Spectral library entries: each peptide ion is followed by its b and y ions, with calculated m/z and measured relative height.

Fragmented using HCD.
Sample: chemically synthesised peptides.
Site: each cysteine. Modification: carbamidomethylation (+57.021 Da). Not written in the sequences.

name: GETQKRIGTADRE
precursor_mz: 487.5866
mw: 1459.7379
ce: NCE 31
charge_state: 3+
mz_values: [187.071,288.119,304.162,350.690,459.244,490.226,523.291,579.299,587.320,591.273,637.844,648.295,761.379]
intensity_values: [0.24,0.03,0.09,0.06,0.17,0.05,0.32,0.08,0.36,0.04,1.00,0.09,0.04]
assignment: ["b2","b3","y2","b6++","y8++","y4","y9++","b11++","y10++","y5","y11++","y6","y7"]

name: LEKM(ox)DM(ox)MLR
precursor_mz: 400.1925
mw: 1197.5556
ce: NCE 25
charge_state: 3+
mz_values: [175.119,243.134,288.203,317.149,341.157,390.667,414.674,419.243,478.722,518.264,543.243,566.279,633.291,681.306,828.341]
intensity_values: [0.19,0.19,0.18,0.05,0.02,0.02,0.03,0.29,0.97,0.01,1.00,0.13,0.04,0.14,0.19]
assignment: ["y1","b2","y2","b5++","y5++","b6++","y6++","y3","y7++","b4","y8++","y4","b5","y5","y6"]

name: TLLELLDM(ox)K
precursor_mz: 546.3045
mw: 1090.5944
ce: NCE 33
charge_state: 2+
mz_values: [147.113,215.139,294.148,328.223,409.175,439.239,457.266,522.259,570.350,635.343,764.386,877.470,990.554]
intensity_values: [0.03,1.00,0.34,0.11,0.23,0.07,0.07,0.23,0.02,0.40,0.41,0.75,0.02]
assignment: ["y1","b2","y2","b3","y3","y7++","b4","y4","b5","y5","y6","y7","y8"]

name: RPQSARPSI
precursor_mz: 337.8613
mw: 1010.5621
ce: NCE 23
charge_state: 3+
mz_values: [132.102,191.614,219.134,235.130,254.161,315.682,316.187,348.699,379.711,382.220,397.225,440.741,469.252,472.288,543.325,630.357]
intensity_values: [0.13,0.15,0.04,0.01,1.00,0.01,0.13,0.15,0.01,0.13,0.05,0.75,0.06,0.21,0.24,0.38]
assignment: ["y1","b3++","y2","b4++","b2","y6++","y3","b6++","y7++","b3","b7++","b8++","b4","y4","y5","y6"]

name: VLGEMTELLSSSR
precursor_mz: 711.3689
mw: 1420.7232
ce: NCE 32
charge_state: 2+
mz_values: [175.119,213.160,262.151,270.181,349.183,399.224,436.215,512.261,530.264,549.299,631.312,661.835,662.383,760.355,791.426,873.439,892.473,1023.514,1152.557,1209.578,1322.662]
intensity_values: [0.06,0.49,0.05,0.20,0.11,0.13,0.40,0.02,0.02,0.34,0.02,0.02,0.33,0.02,0.31,0.01,0.55,0.45,0.11,1.00,0.06]
assignment: ["y1","b2","y2","b3","y3","b4","y4","y9++","b5","y5","b6","y12++","y6","b7","y7","b8","y8","y9","y10","y11","y12"]

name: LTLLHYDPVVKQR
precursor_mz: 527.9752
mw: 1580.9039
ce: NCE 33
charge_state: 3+
mz_values: [175.119,215.139,216.140,265.674,303.178,315.208,328.223,363.735,431.272,502.780,530.341,571.309,578.366,627.851,629.409,684.393,726.462,734.917,741.429,841.489,856.456,1004.552,1052.578,1141.611]
intensity_values: [0.15,0.27,0.04,0.04,0.13,0.03,0.04,1.00,0.34,0.10,0.81,0.86,0.08,0.24,0.19,0.17,0.74,0.27,0.02,0.28,0.36,0.35,0.04,0.07]
assignment: ["y1","b2","y3++","y4++","y2","y5++","b3","y6++","y3","y8++","y4","y9++","b5","y10++","y5","y11++","y6","y12++","b6","y7","b7","y8","b9","y9"]

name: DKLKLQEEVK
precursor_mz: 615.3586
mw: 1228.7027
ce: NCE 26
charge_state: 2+
mz_values: [147.113,244.129,246.181,357.213,375.224,485.308,492.772,493.798,504.266,542.306,557.845,598.392,632.325,726.451,745.409,855.493,873.504,984.536,986.588,1083.604]
intensity_values: [0.76,0.44,0.66,0.41,0.10,0.16,0.16,0.14,0.07,0.09,1.00,0.14,0.26,0.07,0.56,0.13,0.63,0.35,0.67,0.40]
assignment: ["y1","b2","y2","b3","y3","b4","b8++","y8++","y4","b9++","y9++","b5","y5","b6","y6","b7","y7","b8","y8","b9"]

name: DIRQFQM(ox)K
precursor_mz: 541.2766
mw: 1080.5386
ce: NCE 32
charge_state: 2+
mz_values: [147.113,229.118,294.148,330.677,385.219,394.706,422.207,427.221,468.224,483.763,513.278,569.275,660.346,697.334,788.405,853.435,935.440]
intensity_values: [0.38,0.09,0.40,0.07,0.21,0.12,0.01,0.07,0.04,0.91,0.23,0.04,0.53,0.03,1.00,0.05,0.15]
assignment: ["y1","b2","y2","b5++","b3","b6++","y3","y6++","b7++","y7++","b4","y4","b5","y5","b6","y6","b7"]

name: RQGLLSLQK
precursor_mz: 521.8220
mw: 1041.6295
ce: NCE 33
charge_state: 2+
mz_values: [147.113,275.171,328.198,388.255,455.272,568.357,588.372,655.389,768.473,896.531]
intensity_values: [0.67,0.19,0.14,0.07,0.16,0.39,0.04,0.90,1.00,0.59]
assignment: ["y1","y2","b6++","y3","b4","b5","y5","b6","b7","b8"]

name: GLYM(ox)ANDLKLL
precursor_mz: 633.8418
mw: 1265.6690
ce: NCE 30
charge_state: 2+
mz_values: [132.102,171.113,245.186,334.176,373.281,467.257,481.212,486.365,548.789,552.249,601.392,666.292,715.435,781.319,786.472,894.403,933.507,1022.498,1096.571,1135.582]
intensity_values: [0.29,0.29,1.00,0.80,0.83,0.09,0.26,0.23,0.54,0.14,0.11,0.09,0.37,0.17,0.80,0.34,0.63,0.14,0.37,0.17]
assignment: ["y1","b2","y2","b3","y3","y8++","b4","y4","y9++","b5","y5","b6","y6","b7","y7","b8","y8","b9","y9","b10"]

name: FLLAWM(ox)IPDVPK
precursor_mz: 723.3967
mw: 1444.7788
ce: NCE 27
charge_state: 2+
mz_values: [147.113,244.166,261.160,343.234,374.244,445.281,501.260,536.778,555.314,593.320,649.862,668.398,778.396,815.433,891.480,1001.512,1072.550,1103.559,1185.634,1202.628]
intensity_values: [0.06,0.72,1.00,0.10,0.42,0.18,0.30,0.09,0.75,0.31,0.07,0.30,0.17,0.48,0.21,0.91,0.83,0.03,0.58,0.22]
assignment: ["y1","y2","b2","y3","b3","b4","y8++","y9++","y5","y10++","y11++","y6","b6","y7","b7","y8","y9","b9","y10","b10"]